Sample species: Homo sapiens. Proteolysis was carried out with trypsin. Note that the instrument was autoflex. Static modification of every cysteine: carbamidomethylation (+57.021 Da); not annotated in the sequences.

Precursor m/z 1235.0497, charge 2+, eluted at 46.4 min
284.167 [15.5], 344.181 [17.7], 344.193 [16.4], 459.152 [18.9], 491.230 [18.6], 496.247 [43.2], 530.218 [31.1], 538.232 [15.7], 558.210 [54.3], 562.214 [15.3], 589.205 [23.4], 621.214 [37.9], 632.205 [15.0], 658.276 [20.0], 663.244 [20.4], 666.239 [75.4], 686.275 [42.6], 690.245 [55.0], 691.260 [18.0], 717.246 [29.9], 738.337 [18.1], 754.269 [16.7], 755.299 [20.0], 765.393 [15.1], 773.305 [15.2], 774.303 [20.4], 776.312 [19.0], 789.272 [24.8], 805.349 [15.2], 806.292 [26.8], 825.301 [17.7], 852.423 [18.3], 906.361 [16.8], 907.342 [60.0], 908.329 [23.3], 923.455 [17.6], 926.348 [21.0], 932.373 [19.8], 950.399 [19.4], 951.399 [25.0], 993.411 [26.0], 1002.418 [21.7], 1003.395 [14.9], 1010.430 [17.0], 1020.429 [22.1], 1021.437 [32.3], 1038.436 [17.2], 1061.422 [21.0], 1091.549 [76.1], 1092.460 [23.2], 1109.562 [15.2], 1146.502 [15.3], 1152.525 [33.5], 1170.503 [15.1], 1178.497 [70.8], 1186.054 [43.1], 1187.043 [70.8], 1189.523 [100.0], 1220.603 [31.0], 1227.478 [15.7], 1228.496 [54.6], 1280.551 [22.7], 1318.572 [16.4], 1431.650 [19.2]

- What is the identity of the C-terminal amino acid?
  That is lysine (K).

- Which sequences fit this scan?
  {"SEGDNYSATLLEPAASSLS[+79.9663]PDHK": "98%"}

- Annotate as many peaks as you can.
  - y2, 284.167
- y4, 496.247
- y5, 663.244
- b6, 666.239
- y7-98, 765.393
- b8-18, 806.292
- y8-98, 852.423
- b9-18, 907.342
- b9-17, 908.329
- y9-98, 923.455
- y8-18, 932.373
- y8, 950.399
- b10-18, 1020.429
- y9, 1021.437
- b10, 1038.436
- y11-98, 1091.549
- y10, 1092.460
- prec-98^2, 1186.054
- y11, 1189.523
- y12-98, 1220.603
- b12, 1280.551
- y12, 1318.572
- y13, 1431.650

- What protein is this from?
  PALM2-AKAP2 fusion protein (PALM2AKAP2, Q9Y2D5), residues 208 to 230.

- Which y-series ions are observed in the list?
  y2, y4, y5, y8, y9, y10, y11, y12 and y13.